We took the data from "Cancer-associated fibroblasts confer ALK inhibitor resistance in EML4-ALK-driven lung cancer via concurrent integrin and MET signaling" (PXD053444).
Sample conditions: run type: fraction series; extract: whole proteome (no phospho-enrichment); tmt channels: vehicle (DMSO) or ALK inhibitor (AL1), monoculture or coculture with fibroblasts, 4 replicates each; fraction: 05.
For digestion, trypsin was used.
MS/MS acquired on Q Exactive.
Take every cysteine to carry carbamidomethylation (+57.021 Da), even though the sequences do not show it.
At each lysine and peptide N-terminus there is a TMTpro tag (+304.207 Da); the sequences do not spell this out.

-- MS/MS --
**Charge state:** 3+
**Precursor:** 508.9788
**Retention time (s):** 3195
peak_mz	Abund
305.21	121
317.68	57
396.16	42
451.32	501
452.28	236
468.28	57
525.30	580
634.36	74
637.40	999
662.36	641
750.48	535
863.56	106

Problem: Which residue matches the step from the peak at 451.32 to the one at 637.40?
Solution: It works out to 186.08, which fits tryptophan (W) (residue mass 186.08).

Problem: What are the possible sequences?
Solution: YGHLLWK
Probability correct: 0.99

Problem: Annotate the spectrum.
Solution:
305.21  whole tag
451.32  y1
468.28  b1
525.30  b2
634.36  a3
637.40  y2
662.36  b3
750.48  y3
863.56  y4

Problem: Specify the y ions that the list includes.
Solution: y1, y2, y3 and y4.